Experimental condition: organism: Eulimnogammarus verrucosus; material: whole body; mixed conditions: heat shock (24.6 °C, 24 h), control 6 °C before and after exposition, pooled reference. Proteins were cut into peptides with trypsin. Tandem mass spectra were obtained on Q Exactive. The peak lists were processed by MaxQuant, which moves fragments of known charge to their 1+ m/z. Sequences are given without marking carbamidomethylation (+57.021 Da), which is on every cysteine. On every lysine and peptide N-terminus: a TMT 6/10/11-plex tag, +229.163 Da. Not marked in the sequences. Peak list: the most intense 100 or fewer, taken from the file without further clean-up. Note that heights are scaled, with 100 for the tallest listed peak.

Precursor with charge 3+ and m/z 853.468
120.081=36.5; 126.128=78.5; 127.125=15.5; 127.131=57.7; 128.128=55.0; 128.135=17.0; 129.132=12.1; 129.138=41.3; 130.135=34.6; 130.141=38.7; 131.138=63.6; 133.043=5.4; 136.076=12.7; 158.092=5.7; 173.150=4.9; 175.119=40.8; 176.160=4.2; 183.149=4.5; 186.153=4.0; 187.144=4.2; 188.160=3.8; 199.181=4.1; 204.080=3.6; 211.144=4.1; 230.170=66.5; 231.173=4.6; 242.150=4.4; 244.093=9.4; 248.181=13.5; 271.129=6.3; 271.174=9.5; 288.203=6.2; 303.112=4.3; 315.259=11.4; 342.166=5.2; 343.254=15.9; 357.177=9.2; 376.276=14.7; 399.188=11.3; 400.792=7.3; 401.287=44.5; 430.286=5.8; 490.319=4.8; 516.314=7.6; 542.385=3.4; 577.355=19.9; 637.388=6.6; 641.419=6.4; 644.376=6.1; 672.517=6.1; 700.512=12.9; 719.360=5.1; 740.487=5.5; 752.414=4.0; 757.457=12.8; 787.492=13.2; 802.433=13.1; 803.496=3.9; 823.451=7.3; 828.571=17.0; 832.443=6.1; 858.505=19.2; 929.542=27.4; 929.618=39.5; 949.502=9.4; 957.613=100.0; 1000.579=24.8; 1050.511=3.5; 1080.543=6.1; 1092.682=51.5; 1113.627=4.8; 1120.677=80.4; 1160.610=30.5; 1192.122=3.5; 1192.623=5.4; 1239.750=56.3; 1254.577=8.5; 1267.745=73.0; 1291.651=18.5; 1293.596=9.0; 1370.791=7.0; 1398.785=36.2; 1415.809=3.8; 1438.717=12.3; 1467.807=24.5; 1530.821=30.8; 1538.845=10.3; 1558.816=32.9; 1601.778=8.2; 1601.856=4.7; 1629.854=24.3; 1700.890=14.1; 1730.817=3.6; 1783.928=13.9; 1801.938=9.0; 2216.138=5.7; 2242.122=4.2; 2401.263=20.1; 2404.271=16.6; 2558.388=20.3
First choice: LKQEYFMCAATLQDIIR
Certainty: 0.99
Modified residues: only the fixed ones
Theoretical neutral mass: 2557.3802 Da
Cleavages seen: 16 of 16
Measured neutral mass: 2557.382 Da
Stretches of unproven order: none
Peak identities: y1 = 175.119 | y2 = 288.203 | y3 = 401.287 | y4 = 516.314 | y5 = 644.376 | y6 = 757.457 | y7 = 858.505 | y8 = 929.542 | y9 = 1000.579 | y10 = 1160.610 | y11 = 1291.651 | y12 = 1438.717 | y13 = 1601.778 | y14 = 1730.817 | y16 = 2216.138 | b1 = 343.254 | b2 = 700.512 | b3 = 828.571 | b4 = 957.613 | b5 = 1120.677 | b6 = 1267.745 | b7 = 1398.785 | b8 = 1558.816 | b9 = 1629.854 | b10 = 1700.890 | b11 = 1801.938 | y1-NH3 = 158.092 | y2-NH3 = 271.174 | b11-H2O = 1783.928 | b12-NH3(2+) = 949.502 | a1 = 315.259 | a2 = 672.517 | a4 = 929.618 | a5 = 1092.682 | a6 = 1239.750 | a7 = 1370.791 | a8 = 1530.821 | a9 = 1601.856 | precursor = 2558.388 | internal LQ = 242.150 | internal QD = 244.093 | internal CAA = 303.112 | internal LQD = 357.177 | imm(F) = 120.081 | imm(C(cam)) = 133.043 | imm(Y) = 136.076 | intact tag = 230.170 | reporter ion = 126.128 | reporter ion = 127.125 | reporter ion = 127.131 | reporter ion = 128.128 | reporter ion = 128.135 | reporter ion = 129.132 | reporter ion = 129.138 | reporter ion = 130.135 | reporter ion = 130.141 | reporter ion = 131.138 | intact tag+i = 231.173